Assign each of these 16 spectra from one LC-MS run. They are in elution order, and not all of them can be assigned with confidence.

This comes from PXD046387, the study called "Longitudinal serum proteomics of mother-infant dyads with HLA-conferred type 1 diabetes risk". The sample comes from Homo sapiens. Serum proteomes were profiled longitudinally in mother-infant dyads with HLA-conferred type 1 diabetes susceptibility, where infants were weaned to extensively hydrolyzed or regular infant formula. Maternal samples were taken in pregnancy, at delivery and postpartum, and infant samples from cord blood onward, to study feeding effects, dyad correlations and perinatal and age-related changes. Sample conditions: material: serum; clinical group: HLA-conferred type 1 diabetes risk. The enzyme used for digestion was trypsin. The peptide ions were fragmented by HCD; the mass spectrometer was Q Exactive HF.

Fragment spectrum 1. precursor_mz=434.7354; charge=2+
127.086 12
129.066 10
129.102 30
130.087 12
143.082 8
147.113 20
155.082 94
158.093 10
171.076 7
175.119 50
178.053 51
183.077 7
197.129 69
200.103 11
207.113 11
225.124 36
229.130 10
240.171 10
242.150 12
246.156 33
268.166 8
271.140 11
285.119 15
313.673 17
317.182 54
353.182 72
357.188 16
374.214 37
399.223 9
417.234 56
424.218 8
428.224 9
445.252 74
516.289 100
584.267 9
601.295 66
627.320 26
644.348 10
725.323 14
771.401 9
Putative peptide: [Glu->pyro-Glu]-ELQAAQAR (fair)
Marked peaks:
AA internal 143.082
y1-NH3 158.093
y1 175.119
a2 197.129
QA internal 200.103
b2-H2O 207.113
b2 225.124
y2-NH3 229.130
LQ internal 242.150
y2 246.156
QAA internal 271.140
b3 353.182
y3-NH3 357.188
y3 374.214
b4 424.218
y4-NH3 428.224
y4 445.252
y5 516.289
y6-NH3 627.320
y6 644.348

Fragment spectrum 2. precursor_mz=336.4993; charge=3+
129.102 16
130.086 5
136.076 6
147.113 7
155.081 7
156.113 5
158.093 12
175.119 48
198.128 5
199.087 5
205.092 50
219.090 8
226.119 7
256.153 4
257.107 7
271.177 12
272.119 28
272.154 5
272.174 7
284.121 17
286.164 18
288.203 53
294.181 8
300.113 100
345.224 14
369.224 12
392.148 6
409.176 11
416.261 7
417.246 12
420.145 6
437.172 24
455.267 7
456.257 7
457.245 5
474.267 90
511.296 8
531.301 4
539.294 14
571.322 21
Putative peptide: C[Pyro-carbamidomethyl]RHPGELR (fair)
Marked peaks:
PG internal 155.081
y1-NH3 158.093
y1 175.119
b3++ 219.090
y2-NH3 271.177
a2 272.119
y5++ 286.164
y2 288.203
b2 300.113
a3 409.176
y3 417.246
b3-NH3 420.145
b3 437.172
y4-H2O 456.257
y4-NH3 457.245
y4 474.267
y5 571.322

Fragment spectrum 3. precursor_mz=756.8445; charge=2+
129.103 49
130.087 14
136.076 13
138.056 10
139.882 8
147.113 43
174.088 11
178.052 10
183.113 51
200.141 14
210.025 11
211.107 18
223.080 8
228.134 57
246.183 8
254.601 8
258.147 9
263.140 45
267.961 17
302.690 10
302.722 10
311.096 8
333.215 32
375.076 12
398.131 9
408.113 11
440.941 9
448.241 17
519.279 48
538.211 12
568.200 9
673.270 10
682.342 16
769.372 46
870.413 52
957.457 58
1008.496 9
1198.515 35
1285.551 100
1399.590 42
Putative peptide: INSD[Dehydrated]GSSTSYADSVK (tentative); or INSDGS[Dehydrated]STSYADSVK (speculative)
These differ only in where the modification sits.
Taxon: Homo sapiens
Marked peaks (top candidate):
y1-H2O 129.103
y1-NH3 130.087
imm Y 136.076
y1 147.113
a2 200.141
b2-NH3 211.107
b2 228.134
y2 246.183
y3 333.215
y4 448.241
y5 519.279
y6 682.342
y7 769.372
y8 870.413
y9 957.457
y12 1198.515
y13 1285.551
y14 1399.590

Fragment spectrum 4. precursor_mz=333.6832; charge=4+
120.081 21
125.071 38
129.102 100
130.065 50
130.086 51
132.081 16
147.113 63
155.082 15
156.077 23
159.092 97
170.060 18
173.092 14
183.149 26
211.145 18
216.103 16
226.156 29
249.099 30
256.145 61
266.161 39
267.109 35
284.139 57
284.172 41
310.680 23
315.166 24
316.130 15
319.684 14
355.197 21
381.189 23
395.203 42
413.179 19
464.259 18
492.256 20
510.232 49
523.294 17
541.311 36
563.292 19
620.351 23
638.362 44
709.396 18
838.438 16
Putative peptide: IPPWEAPKEHK (firm)
Formula: C63H94N16O16 | Precursor error: +0.2 ppm | Taxon: Homo sapiens
Marked peaks:
y1-H2O 129.102
y1-NH3 130.086
y1 147.113
imm W 159.092
a2 183.149
b2 211.145
PK internal 226.156
EH-H2O internal 249.099
PW-CO internal 256.145
y2-H2O 266.161
EH internal 267.109
PW internal 284.139
y2 284.172
y5-H2O++ 310.680
WE internal 316.130
y5++ 319.684
y6++ 355.197
PPW internal 381.189
y3-H2O 395.203
PWE internal 413.179
PKEH internal 492.256
PPWE internal 510.232
y4-H2O 523.294
y4 541.311
y5-H2O 620.351
y5 638.362
y6 709.396
y7 838.438

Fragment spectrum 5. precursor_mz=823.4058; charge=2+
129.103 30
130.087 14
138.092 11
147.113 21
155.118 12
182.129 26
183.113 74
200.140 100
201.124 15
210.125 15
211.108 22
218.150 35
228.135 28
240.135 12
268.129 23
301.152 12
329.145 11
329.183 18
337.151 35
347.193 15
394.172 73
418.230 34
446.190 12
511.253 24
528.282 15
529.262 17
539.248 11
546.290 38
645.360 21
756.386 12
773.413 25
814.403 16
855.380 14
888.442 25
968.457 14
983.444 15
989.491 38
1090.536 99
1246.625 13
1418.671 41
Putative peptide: QVGS[Formyl]GVTTDQVQAEAK (good)
Formula: C67H112N20O28 | Precursor error: +0.9 ppm
Marked peaks:
y1-H2O 129.103
y1-NH3 130.087
y1 147.113
a2 200.140
y2-NH3 201.124
b2-H2O 210.125
b2-NH3 211.108
y2 218.150
b2 228.135
b3-NH3 268.129
QAE internal 329.145
y3-H2O 329.183
y3 347.193
y4 418.230
TTDQ internal 446.190
y5-H2O 528.282
y5-NH3 529.262
b6-NH3 539.248
y5 546.290
y6 645.360
y7-NH3 756.386
y7 773.413
parent-H2O++ 814.403
b9-H2O 855.380
y8 888.442
b10-H2O 983.444
y9 989.491
y10 1090.536
y12 1246.625
y14 1418.671

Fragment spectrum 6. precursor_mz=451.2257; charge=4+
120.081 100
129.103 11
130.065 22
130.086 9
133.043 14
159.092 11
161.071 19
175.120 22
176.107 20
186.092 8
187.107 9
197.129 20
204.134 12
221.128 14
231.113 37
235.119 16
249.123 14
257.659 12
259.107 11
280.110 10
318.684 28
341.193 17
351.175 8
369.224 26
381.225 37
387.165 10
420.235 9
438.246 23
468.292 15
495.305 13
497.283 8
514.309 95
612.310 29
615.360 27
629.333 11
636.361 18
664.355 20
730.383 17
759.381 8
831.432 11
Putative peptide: [Glu->pyro-Glu]-ELRPWC[Carbamidomethyl]FTTDPNKR (fair)
Marked peaks:
imm F 120.081
imm C(cam) 133.043
imm W 159.092
y1 175.120
a2 197.129
FT-CO internal 221.128
FT-H2O internal 231.113
FT internal 249.123
y4++ 257.659
b3 381.225
y4-NH3 497.283
y4 514.309
y5-NH3 612.310
y5 629.333
a5 636.361
b5 664.355
y6 730.383
y7 831.432

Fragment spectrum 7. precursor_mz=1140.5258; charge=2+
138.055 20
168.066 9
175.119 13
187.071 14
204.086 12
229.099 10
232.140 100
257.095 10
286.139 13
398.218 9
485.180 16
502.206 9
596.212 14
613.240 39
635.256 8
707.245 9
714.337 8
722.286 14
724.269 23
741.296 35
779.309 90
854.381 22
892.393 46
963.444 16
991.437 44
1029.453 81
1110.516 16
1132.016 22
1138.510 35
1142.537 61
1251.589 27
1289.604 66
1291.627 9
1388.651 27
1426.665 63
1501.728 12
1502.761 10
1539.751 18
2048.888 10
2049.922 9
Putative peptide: C[Pyro-carbamidomethyl]LNNQQLHFLHIGSC[Carbamidomethyl]QDGR (fair)
Marked peaks:
y1 175.119
a2 229.099
y2 232.140
b2 257.095
LHF internal 398.218
b4 485.180
b5-NH3 596.212
b5 613.240
y5 635.256
y6 722.286
b6-NH3 724.269
b6 741.296
y7 779.309
b7 854.381
y8 892.393
a8 963.444
b8 991.437
y9 1029.453
a9 1110.516
parent-NH3++ 1132.016
b9 1138.510
y10 1142.537
b10 1251.589
y11 1289.604
b11 1388.651
y12 1426.665
b12 1501.728
y13 1539.751
b17 2048.888

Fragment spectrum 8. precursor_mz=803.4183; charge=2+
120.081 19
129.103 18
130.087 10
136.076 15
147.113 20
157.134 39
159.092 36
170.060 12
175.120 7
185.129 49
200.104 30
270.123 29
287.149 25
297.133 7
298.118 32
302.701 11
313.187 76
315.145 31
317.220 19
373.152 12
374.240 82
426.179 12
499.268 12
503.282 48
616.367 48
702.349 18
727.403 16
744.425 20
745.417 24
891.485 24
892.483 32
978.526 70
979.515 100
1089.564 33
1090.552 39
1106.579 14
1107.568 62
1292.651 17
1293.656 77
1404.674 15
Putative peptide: IAQWQSFQ[Deamidated]LEGGLK (fair); or IAQWQ[Deamidated]SFQLEGGLK (speculative)
These differ only in where the modification sits.
Taxon: Homo sapiens
Marked peaks (top candidate):
imm F 120.081
y1-H2O 129.103
y1-NH3 130.087
y1 147.113
a2 157.134
imm W 159.092
b2 185.129
AQ internal 200.104
QW-CO internal 287.149
b3 313.187
QW internal 315.145
y3 317.220
y4 374.240
b4 499.268
y5 503.282
y6 616.367
y12-H2O++ 702.349
y7-H2O 727.403
y7 745.417
y8 892.483
y9 979.515
y10-H2O 1089.564
y10-NH3 1090.552
y10 1107.568
y11 1293.656
y12-NH3 1404.674

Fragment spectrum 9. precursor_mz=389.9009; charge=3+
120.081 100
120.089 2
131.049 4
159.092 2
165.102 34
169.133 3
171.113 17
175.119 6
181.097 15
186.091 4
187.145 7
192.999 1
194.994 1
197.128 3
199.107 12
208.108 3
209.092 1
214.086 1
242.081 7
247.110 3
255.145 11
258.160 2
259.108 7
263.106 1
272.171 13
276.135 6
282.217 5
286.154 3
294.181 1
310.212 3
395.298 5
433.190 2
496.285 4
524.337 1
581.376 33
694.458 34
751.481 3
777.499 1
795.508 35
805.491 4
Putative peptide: FQPTLLT[Dehydrated]LPR (good)
Formula: C56H90N14O13 | Precursor error: -0.3 ppm | Taxon: Homo sapiens
Marked peaks:
imm F 120.081
LT[Dehydrated]-CO internal 169.133
PT-CO internal 171.113
y1 175.119
PT-H2O internal 181.097
LT[Dehydrated] internal 197.128
PT internal 199.107
y2-NH3 255.145
b2-NH3 259.108
y2 272.171
b2 276.135
T[Dehydrated]LP internal 294.181
LLT[Dehydrated] internal 310.212
y5 581.376
y6 694.458
y7-H2O 777.499
y7 795.508

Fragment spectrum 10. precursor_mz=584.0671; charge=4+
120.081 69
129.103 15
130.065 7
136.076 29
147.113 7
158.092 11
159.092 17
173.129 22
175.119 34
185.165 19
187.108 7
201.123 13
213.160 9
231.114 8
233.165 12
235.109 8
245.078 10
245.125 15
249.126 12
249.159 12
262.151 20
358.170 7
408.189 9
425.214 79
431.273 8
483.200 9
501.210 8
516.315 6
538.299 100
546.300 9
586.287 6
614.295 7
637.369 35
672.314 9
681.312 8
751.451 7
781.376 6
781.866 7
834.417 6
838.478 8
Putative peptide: FIQVGVISWGVVDVC[Carbamidomethyl]KN[Deamidated]QKR (tentative)
Marked peaks:
imm F 120.081
y1-NH3 158.092
imm W 159.092
y1 175.119
a2 233.165
y3 431.273
y4 546.300
y6 834.417

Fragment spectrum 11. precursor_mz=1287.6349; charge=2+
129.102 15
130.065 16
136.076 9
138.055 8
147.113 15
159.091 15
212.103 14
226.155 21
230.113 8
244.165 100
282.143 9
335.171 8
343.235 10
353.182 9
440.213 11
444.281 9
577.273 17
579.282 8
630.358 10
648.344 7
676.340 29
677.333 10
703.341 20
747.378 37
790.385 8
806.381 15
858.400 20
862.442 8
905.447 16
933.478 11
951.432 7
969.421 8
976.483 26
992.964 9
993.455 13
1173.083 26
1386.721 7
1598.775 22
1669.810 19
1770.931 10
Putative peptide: [Carbamyl]-SVPPSASHVAPTETFTYEWTVPK (speculative)
Marked peaks:
y1-H2O 129.102
imm Y 136.076
y1 147.113
imm W 159.091
b2-H2O 212.103
y2-H2O 226.155
b2 230.113
y2 244.165
PPS internal 282.143
y3 343.235
PPSA internal 353.182
PPSAS internal 440.213
y4 444.281
PPSASH internal 577.273
y5 630.358
b8 806.381
b9 905.447
b10 976.483
y21++ 1173.083
y13 1598.775
y14 1669.810

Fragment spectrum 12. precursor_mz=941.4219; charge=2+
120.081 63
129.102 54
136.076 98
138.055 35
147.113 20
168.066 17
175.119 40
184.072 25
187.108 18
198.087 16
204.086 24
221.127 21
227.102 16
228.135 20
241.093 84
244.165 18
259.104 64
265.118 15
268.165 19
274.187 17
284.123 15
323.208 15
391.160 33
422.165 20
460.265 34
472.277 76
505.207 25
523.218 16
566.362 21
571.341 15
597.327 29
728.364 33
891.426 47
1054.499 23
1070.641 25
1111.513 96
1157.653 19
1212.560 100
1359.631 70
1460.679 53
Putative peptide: [Carbamyl]-ASGYTFTGYYMHWVR (good)
Formula: C88H116N22O23S | Precursor error: -0.6 ppm | Taxon: Homo sapiens
Marked peaks:
imm F 120.081
imm Y 136.076
y1 175.119
b2-H2O 184.072
b3-H2O 241.093
b3 259.104
YT internal 265.118
y2 274.187
b4 422.165
y3 460.265
b5-H2O 505.207
b5 523.218
y4 597.327
y5 728.364
y6 891.426
y7 1054.499
y8 1111.513
y9 1212.560
y10 1359.631
y11 1460.679

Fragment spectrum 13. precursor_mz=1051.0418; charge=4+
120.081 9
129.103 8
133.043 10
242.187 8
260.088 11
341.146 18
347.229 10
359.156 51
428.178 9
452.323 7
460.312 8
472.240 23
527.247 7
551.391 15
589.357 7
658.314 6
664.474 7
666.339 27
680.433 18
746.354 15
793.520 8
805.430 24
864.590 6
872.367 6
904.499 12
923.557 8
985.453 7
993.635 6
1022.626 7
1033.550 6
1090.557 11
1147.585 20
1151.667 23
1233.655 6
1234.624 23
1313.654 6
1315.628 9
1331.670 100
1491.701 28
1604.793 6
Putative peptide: [Carbamyl]-DTVIKPLLVEPEGLEKETTFNSLLC[Carbamidomethyl]PSGGEVSEELSLK (tentative)
Marked peaks:
imm F 120.081
y1-H2O 129.103
imm C(cam) 133.043
y2-H2O 242.187
b2 260.088
b3-H2O 341.146
y3 347.229
b3 359.156
PSGGE internal 428.178
IKPL internal 452.323
y4 460.312
b4 472.240
PSGGEV internal 527.247
y5 589.357
y13++ 666.339
y14++ 746.354
y7 805.430
y8 904.499
b8 923.557
b9 1022.626
y9 1033.550
y10 1090.557
y11 1147.585
b10 1151.667
y12 1234.624
y13-H2O 1313.654
y13 1331.670
y14 1491.701
y15 1604.793

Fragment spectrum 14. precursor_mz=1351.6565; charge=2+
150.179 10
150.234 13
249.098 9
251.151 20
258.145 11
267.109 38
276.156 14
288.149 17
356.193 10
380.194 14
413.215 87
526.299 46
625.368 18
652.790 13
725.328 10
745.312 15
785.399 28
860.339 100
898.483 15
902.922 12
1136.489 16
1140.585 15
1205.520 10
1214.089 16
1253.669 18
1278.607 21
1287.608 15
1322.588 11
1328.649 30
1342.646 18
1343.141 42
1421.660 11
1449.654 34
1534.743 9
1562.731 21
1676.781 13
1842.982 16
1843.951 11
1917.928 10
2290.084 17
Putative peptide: not identified

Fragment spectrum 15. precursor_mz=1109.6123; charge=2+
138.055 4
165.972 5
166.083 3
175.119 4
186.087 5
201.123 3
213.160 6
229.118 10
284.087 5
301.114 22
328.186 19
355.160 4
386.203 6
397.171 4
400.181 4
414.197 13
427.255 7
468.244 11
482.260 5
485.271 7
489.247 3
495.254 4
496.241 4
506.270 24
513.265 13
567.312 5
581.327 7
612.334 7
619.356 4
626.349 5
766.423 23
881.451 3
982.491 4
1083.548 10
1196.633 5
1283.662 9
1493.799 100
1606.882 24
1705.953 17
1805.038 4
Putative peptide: GQDLVVLPLSITTDFIPSFR (firm)
Formula: C103H164N24O30 | Precursor error: +2.5 ppm | Taxon: Homo sapiens
Marked peaks:
y1 175.119
b2 186.087
LS internal 201.123
LV internal 213.160
DL internal 229.118
b3-NH3 284.087
b3 301.114
DLV internal 328.186
a4 386.203
b4-NH3 397.171
b4 414.197
DLVV internal 427.255
a5 485.271
y4-NH3 489.247
b5-H2O 495.254
b5-NH3 496.241
y4 506.270
b5 513.265
b6 612.334
y5 619.356
y6 766.423
y7 881.451
y8 982.491
y9 1083.548
y10 1196.633
y11 1283.662
y13 1493.799
y14 1606.882
y15 1705.953

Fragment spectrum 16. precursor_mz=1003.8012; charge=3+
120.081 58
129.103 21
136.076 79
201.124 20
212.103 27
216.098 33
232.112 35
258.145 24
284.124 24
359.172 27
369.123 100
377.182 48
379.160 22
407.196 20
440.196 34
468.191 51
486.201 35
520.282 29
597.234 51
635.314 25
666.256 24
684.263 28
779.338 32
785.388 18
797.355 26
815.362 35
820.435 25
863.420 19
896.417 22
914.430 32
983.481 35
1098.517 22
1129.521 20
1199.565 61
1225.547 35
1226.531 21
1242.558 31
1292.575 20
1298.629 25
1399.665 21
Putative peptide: none found